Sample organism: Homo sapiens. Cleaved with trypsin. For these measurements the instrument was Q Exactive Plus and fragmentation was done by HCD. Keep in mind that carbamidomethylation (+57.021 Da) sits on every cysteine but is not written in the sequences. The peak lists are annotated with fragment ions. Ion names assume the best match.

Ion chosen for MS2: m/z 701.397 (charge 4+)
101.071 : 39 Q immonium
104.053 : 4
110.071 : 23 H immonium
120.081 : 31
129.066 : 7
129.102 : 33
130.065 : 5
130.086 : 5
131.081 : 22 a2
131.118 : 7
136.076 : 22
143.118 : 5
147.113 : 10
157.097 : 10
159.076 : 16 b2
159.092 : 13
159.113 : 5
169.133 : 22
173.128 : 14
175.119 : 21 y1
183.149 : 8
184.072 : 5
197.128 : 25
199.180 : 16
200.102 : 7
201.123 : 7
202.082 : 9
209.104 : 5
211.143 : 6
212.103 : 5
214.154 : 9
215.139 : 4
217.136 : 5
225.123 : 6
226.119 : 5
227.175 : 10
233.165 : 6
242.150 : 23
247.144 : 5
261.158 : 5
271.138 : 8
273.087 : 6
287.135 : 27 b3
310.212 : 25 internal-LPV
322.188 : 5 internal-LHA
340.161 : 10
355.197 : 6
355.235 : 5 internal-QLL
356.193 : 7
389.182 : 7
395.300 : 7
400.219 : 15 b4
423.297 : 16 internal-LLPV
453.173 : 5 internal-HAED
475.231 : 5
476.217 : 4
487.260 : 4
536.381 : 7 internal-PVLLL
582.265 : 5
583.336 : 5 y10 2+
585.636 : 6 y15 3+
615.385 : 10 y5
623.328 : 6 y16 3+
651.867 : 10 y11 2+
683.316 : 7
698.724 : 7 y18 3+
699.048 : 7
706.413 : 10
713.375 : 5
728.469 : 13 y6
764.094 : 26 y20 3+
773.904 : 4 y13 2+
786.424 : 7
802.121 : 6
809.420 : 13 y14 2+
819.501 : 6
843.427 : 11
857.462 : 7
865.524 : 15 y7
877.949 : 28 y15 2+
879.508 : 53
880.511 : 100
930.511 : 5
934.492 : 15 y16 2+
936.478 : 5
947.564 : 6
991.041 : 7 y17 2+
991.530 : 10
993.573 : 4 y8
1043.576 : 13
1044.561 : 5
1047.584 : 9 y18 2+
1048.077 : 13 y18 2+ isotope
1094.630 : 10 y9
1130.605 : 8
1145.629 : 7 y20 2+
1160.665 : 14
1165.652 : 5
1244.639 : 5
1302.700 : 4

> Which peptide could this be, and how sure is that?
SAQLLPVLLLHAEDHATQHLEVVLR
Reliability: very high, 99%

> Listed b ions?
b2, b3 and b4.